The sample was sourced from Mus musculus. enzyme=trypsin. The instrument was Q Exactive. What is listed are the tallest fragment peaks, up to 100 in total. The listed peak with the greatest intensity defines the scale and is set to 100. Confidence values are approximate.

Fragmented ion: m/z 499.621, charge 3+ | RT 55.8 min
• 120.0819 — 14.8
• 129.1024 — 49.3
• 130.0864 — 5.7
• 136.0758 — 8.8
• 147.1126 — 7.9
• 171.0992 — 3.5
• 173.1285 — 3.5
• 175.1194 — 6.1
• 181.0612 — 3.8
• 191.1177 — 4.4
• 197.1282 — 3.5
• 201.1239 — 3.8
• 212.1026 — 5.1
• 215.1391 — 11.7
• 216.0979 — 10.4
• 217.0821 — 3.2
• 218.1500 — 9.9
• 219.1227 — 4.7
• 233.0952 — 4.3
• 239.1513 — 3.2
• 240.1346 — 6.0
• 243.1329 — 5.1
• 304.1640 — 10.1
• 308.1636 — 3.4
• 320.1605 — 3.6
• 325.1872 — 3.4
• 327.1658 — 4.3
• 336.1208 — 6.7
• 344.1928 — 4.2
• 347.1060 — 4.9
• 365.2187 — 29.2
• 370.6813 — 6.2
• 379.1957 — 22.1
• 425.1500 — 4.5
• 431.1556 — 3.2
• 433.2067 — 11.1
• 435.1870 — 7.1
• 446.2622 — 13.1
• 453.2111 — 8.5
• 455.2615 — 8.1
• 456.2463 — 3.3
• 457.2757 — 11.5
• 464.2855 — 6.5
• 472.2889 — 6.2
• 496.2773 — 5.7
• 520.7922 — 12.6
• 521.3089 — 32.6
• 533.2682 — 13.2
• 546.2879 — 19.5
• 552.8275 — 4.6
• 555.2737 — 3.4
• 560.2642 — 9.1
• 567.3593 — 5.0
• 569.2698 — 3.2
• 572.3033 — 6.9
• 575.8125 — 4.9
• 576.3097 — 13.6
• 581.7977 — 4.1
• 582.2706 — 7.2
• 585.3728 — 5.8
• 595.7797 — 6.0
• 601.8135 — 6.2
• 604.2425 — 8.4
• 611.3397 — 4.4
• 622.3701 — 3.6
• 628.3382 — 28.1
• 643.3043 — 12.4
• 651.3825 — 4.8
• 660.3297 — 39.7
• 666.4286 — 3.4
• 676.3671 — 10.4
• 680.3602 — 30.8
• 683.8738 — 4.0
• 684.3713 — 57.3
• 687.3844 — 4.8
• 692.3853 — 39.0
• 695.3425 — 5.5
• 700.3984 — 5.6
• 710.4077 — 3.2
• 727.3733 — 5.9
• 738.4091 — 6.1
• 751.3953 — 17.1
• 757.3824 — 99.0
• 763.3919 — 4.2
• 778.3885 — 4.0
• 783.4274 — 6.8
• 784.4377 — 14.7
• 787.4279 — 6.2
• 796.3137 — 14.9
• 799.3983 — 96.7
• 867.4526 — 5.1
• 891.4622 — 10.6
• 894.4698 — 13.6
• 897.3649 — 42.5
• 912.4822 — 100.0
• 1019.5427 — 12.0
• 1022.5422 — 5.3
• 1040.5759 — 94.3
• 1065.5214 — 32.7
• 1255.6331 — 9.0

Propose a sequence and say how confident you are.
IKSQKIDYGVFAK
Match probability: 0.99

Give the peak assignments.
{"y1": 147.1126, "y2": 218.1500, "y3": 365.2187, "y4": 464.2855, "y5": 521.3089, "y6": 684.3713, "y7": 799.3983, "y8": 912.4822, "y9": 1040.5759, "y9 2+": 520.7922, "y11 2+": 628.3382, "y12 2+": 692.3853, "b4": 457.2757, "b5": 585.3728, "y1-H2O": 129.1024, "y1-NH3": 130.0864, "y2-NH3": 201.1239, "y8-H2O": 894.4698, "y10-H2O 2+": 575.8125, "y10-NH3 2+": 576.3097, "y12-NH3 2+": 683.8738, "b5-H2O": 567.3593, "internal-SQ": 216.0979, "internal-YGV": 320.1605, "internal-DYG": 336.1208, "internal-KSQ": 344.1928, "internal-DYGV": 435.1870, "internal-KSQK": 472.2889, "F immonium": 120.0819, "Y immonium": 136.0758}
Apparently also in the isolation window: ELPNIEER/2 at m/z 500.26, with y1 175.1194, b2 243.1329, y2 304.1640, y3 433.2067, y4 546.2879, y5 660.3297, y6 757.3824